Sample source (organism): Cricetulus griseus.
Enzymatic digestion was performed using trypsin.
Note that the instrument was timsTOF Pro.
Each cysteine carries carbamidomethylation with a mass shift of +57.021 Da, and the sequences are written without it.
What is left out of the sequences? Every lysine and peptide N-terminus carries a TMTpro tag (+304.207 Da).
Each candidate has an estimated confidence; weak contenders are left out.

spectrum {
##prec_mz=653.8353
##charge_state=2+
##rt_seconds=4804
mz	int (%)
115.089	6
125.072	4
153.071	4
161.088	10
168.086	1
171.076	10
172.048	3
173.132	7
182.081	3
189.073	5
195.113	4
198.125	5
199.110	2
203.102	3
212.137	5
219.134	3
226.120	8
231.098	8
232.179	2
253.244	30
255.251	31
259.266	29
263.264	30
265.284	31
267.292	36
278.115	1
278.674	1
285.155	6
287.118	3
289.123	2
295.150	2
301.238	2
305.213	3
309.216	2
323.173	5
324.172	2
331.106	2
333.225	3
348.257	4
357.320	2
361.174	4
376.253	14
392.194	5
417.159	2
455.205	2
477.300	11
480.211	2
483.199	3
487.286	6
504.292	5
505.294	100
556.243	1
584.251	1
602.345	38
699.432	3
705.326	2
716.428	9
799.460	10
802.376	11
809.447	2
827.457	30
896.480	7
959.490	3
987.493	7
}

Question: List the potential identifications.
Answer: AEPPQCTSL [secure, 99%]

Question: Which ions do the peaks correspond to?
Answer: 505.29 b2; 602.35 b3; 827.46 b5; 376.25 b1; 477.30 a2; 802.38 y7; 799.46 a5; 987.49 b6; 487.29 b2-H2O; 323.17 internal PPQ; 348.26 a1; 483.20 internal PPQC; 959.49 a6; 219.13 y2; 305.21 tag ion; 480.21 y4; 809.45 b5-H2O; 705.33 y6; 584.25 internal PPQCT

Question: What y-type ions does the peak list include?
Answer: y2, y4, y6 and y7.